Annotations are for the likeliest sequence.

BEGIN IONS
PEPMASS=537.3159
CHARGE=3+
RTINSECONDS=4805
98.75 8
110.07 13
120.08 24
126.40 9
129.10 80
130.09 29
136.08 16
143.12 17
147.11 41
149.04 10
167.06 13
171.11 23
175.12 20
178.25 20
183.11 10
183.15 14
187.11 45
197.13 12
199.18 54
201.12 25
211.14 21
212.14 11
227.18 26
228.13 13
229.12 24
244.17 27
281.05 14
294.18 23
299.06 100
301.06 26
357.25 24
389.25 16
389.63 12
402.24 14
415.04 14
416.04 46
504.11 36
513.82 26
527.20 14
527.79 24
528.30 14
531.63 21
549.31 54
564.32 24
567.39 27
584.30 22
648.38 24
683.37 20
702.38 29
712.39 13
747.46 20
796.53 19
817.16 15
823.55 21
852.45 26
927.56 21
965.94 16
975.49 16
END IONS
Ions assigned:
- 147.11: y1 +K
- 357.25: y3 +PI
- 567.39: y5 +PL
- 796.53: y7 +TK
- 927.56: y8 +M
- 513.82: y9^2+ +V
- 171.11: b1 +[+42.0106]-K
- 584.30: b5
- 683.37: b6 +V
- 129.10: y1-H2O
- 130.09: y1-NH3
- 143.12: a1
- 531.63: prec-NH3^3+
First choice: [+42.0106]-KNIADVMTKPLPIK
Confidence in the match: 0.65
Also possible: K[+42.0106]NIADVMTKPLPIK (0.10)
Positional isomers that this scan does not fully resolve.
Observed mass: 1608.926 Da

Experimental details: Experimental condition: organism: Saccharomyces cerevisiae. Digestion of the proteins employed trypsin. Precursors were fragmented using HCD.